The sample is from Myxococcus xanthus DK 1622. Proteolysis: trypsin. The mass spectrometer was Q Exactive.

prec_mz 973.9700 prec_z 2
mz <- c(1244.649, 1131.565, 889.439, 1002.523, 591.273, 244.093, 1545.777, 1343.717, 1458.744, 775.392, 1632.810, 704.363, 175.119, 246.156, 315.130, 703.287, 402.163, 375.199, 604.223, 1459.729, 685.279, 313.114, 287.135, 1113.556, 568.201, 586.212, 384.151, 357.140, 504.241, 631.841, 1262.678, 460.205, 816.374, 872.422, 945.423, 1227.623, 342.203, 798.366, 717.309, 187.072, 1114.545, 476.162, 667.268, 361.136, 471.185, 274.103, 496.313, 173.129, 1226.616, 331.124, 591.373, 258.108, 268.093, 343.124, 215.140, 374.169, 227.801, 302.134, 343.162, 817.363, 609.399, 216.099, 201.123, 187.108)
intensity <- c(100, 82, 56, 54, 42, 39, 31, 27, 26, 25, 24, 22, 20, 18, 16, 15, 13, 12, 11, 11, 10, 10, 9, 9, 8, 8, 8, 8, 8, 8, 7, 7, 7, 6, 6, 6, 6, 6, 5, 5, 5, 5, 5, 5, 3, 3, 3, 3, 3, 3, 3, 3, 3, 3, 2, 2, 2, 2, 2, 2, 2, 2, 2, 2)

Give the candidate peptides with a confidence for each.
GADASSDVLELNALSEEAR (firm)

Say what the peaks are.
  173.129 internal LS-CO
  175.119 y1
  187.072 internal AD
  201.123 internal LS
  216.099 a3
  244.093 b3
  246.156 y2
  258.108 internal ADA
  274.103 internal DAS
  287.135 a4
  302.134 internal SDV
  315.130 b4
  342.203 internal VLE
  361.136 internal DASS
  374.169 a5
  375.199 y3
  384.151 b5-H2O
  402.163 b5
  471.185 b6-H2O
  504.241 y4
  586.212 b7-H2O
  591.273 y5
  604.223 b7
  685.279 b8-H2O
  703.287 b8
  704.363 y6
  775.392 y7
  798.366 b9-H2O
  816.374 b9
  889.439 y8
  945.423 b10
  1002.523 y9
  1113.556 y10-H2O
  1114.545 y10-NH3
  1131.565 y10
  1227.623 y11-NH3
  1244.649 y11
  1343.717 y12
  1458.744 y13
  1545.777 y14
  1632.810 y15

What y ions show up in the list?
y1, y2, y3, y4, y5, y6, y7, y8, y9, y10, y11, y12, y13, y14 and y15.

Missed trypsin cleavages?
Missed sites: 0.